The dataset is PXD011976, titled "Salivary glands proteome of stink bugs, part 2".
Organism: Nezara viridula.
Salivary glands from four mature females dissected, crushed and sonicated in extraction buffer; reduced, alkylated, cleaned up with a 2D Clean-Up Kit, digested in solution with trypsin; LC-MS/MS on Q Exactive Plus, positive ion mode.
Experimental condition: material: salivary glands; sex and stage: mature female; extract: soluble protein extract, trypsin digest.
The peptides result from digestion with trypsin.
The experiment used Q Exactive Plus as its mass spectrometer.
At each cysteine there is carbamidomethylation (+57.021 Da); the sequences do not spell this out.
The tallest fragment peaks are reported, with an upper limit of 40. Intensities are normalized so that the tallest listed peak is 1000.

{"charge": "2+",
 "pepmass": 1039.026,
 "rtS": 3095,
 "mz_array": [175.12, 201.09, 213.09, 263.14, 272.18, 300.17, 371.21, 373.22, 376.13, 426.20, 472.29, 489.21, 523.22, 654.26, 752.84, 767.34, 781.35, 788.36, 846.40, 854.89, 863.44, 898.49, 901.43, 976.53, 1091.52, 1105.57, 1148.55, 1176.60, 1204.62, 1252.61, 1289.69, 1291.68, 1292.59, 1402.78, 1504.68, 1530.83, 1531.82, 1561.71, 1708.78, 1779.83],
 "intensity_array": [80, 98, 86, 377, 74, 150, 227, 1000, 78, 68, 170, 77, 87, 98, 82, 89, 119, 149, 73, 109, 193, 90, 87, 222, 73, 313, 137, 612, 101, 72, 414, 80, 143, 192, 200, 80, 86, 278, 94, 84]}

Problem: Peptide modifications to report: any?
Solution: No, nothing to report.

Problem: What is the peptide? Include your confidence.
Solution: AEVSCQLLAELNNYVPTR
Estimated probability: 99%

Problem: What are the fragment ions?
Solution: y1 (175.12), y3 (373.22), y4 (472.29), y7 (863.44), y8 (976.53), y9 (1105.57), y10 (1176.60), y11 (1289.69), y12 (1402.78), y13 (1530.83), b2 (201.09), b7 (788.36), internal YV (263.14), internal SCQ (376.13), internal SCQL (489.21), y13 iso1 (1531.82)

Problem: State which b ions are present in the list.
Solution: b2 and b7.

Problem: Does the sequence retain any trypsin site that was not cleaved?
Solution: None present.